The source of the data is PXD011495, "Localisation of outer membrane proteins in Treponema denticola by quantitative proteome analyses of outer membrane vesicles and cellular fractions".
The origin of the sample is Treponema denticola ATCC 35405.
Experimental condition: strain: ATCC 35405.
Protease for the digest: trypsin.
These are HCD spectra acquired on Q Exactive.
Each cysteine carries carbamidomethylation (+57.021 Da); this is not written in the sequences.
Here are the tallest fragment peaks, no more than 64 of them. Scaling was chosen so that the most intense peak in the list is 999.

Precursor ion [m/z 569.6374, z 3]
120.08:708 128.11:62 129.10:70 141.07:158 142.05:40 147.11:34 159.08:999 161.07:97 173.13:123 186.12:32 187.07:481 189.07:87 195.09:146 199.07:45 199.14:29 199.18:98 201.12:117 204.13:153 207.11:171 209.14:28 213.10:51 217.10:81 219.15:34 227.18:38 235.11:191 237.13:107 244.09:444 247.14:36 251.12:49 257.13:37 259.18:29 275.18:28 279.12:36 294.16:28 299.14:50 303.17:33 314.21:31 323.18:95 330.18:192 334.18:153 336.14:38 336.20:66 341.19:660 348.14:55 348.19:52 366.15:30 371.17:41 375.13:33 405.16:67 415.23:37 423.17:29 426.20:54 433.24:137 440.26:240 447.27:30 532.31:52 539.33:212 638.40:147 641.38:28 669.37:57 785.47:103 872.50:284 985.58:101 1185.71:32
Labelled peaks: [(147.11, "y1 +K"), (204.13, "y2 +G"), (341.19, "y3 +H"), (440.26, "y4 +V"), (539.33, "y5 +V"), (638.40, "y6 +V"), (785.47, "y7 +F"), (872.50, "y8 +S"), (985.58, "y9 +I"), (1185.71, "y11 +SL"), (187.07, "b2 +DA"), (244.09, "b3 +G"), (375.13, "b4 +M"), (129.10, "y1-H2O"), (186.12, "y2-H2O"), (323.18, "y3-H2O"), (159.08, "a2"), (161.07, "GM-CO internal"), (173.13, "SL-CO internal"), (189.07, "GM internal"), (195.09, "HG internal"), (199.14, "VV internal"), (199.18, "LI-CO internal"), (201.12, "SL internal"), (207.11, "FS-CO internal"), (209.14, "VH-CO internal"), (217.10, "FS-H2O internal"), (219.15, "FV-CO internal"), (227.18, "LI internal"), (235.11, "FS internal"), (237.13, "VH internal"), (247.14, "FV internal"), (251.12, "MF-CO internal"), (279.12, "MF internal"), (294.16, "VHG internal"), (314.21, "SLI internal"), (330.18, "FSL-H2O internal"), (334.18, "SFV internal"), (336.14, "GMF internal"), (336.20, "VVH internal"), (348.14, "MFS-H2O internal"), (348.19, "FSL internal"), (366.15, "MFS internal"), (423.17, "GMFS internal"), (433.24, "SFVV internal"), (120.08, "imm. F")]
Sequence: DAGMFSLISFVVVHGK
Confidence in the match: 0.99
Competing matches: none in contention
PTMs: none | Calculated mass: 1705.8862 Da | Intensity explained: 89% | Cleavages seen: 13 of 15 | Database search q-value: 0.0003 | Protein's organism: Treponema denticola | Neutral mass: 1705.890 Da | Residues the ladder does not order: D1-A2, S6-L7